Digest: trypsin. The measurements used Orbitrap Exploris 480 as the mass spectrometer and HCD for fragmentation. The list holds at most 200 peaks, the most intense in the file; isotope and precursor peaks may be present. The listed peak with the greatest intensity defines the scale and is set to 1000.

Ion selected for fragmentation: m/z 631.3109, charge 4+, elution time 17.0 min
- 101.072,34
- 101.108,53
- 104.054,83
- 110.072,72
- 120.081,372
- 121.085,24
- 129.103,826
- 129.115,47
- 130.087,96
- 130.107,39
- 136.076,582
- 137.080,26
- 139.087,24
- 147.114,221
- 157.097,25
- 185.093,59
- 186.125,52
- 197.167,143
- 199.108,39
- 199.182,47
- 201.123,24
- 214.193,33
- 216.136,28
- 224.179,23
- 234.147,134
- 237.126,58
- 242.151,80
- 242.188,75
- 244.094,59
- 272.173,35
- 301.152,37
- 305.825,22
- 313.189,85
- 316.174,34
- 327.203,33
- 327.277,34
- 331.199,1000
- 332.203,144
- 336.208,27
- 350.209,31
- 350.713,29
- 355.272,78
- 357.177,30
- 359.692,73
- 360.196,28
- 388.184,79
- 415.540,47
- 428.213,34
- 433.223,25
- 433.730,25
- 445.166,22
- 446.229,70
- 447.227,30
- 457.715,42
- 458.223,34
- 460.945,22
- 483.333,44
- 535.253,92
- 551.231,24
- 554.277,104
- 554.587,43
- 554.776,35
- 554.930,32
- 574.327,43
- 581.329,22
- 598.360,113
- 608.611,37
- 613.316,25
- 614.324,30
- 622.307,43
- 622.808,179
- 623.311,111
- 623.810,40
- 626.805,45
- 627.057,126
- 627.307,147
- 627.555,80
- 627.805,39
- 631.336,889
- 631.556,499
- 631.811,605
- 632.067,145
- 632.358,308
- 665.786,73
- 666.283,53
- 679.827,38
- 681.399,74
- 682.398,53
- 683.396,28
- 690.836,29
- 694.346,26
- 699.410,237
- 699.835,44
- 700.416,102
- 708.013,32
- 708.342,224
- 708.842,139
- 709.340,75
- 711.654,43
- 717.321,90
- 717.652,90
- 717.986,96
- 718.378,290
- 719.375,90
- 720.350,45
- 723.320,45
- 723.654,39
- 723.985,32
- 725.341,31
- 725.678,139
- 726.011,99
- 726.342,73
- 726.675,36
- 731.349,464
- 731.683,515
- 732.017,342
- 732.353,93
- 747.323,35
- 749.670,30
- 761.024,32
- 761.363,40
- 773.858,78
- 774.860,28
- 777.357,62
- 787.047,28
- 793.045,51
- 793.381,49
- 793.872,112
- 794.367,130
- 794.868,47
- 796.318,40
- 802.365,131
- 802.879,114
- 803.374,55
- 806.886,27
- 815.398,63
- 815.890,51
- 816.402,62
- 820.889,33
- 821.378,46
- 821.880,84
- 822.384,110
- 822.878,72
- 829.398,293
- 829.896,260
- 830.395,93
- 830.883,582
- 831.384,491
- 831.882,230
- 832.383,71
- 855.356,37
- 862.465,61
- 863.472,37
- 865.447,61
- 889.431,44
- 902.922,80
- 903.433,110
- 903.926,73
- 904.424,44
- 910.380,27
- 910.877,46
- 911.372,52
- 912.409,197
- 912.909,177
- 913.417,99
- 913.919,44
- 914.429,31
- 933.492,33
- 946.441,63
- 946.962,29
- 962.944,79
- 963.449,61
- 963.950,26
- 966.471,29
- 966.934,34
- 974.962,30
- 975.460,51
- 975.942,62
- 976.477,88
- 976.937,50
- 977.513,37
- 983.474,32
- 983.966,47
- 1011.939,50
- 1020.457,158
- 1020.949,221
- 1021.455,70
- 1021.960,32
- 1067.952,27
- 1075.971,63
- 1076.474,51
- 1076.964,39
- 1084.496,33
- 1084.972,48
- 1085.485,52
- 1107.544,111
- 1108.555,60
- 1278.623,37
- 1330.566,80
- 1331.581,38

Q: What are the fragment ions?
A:
ion	m/z
imm(Q)	101.072
a1+	101.108
imm(M)	104.054
imm(H)	110.072
imm(F)	120.081
imm(F) M+1	121.085
y1-H2O+	129.103
y1-NH3+	130.087
y1-H2O+ M+1	130.107
imm(Y)	136.076
imm(Y) M+1	137.080
y1+	147.114
y3-H2O++	157.097
int(PS)	185.093
int(GK)	186.125
a2+	214.193
y2-H2O+	216.136
b2-H2O+	224.179
y2+	234.147
int(IQ)	242.151
b2+	242.188
int(QD)	244.094
int(GKD)	301.152
y3-H2O+	313.189
y6++	316.174
a3+	327.277
y3+	331.199
y3+ M+1	332.203
b6++	350.209
b3+	355.272
int(IQD)	357.177
y7++	359.692
y7++ M+1	360.196
int(SGKD)	388.184
y13+++	415.540
y4-H2O+	428.213
y8++	433.223
y4+	446.229
b4+	483.333
y17+++	535.253
b10++	554.277
b10++ M+1	554.776
y5+	574.327
b5-NH3+	581.329
b5+	598.360
y19+++	608.611
y6-NH3+	614.324
y13++	622.808
y13++ M+1	623.311
y13++ M+2	623.810
parent-H2O++++	626.805
parent-NH3++++	627.057
parent-NH3++++ M+1	627.307
parent-NH3++++ M+2	627.555
parent-NH3++++ M+3	627.805
y14++	679.827
b6-H2O+	681.399
b6-H2O+ M+1	682.398
b6-H2O+ M+2	683.396
b6+	699.410
b13-NH3++	699.835
b6+ M+1	700.416
b13++	708.342
b13++ M+1	708.842
b13++ M+2	709.340
y7+	718.378
y7+ M+1	719.375
y22+++	723.320
y22+++ M+1	723.654
y22+++ M+2	723.985
b22+++	731.349
b22+++ M+1	731.683
b22+++ M+2	732.017
b22+++ M+3	732.353
y23+++	761.024
y23+++ M+1	761.363
y16++	773.858
b16++	793.872
b16++ M+1	794.367
b16++ M+2	794.868
y17++	802.365
b17-NH3++	820.889
y18-H2O++	821.880
y18-NH3++	822.384
b17++	829.398
b17++ M+1	829.896
b17++ M+2	830.395
y18++	830.883
y18++ M+1	831.384
y18++ M+2	831.882
y18++ M+3	832.383
b7+	862.465
b7+ M+1	863.472
y8+	865.447
b18++	902.922
y19++	912.409
y19++ M+1	912.909
y19++ M+2	913.417
y19++ M+3	913.919
b19++	946.441
y20++	962.944
y20++ M+1	963.449
y20++ M+2	963.950
b20++	974.962
b20++ M+1	975.460
y10-NH3+	976.477
y21-NH3++	1011.939
y21++	1020.457
y22-NH3++	1075.971
y22-NH3++ M+1	1076.474
y22++	1084.496
b10+	1107.544
b10+ M+1	1108.555
b12+	1278.623

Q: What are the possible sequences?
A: KIIQDTYGGMGNHGGGAFSGKDPSK
Assignment confidence: near certain
Not ruled out: none

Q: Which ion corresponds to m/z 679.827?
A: The ion observed at m/z 679.827 is y14++. It represents the last 14 residues (NHGGGAFSGKDPSK), charge 2+.

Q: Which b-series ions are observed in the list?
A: b2, b3, b4, b5, b6, b7, b10, b12, b13, b16, b17, b18, b19, b20 and b22.

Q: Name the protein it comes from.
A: S-adenosylmethionine synthase (metK, A0A4P6HGM5, Solidesulfovibrio carbinolicus), residues 250 to 274.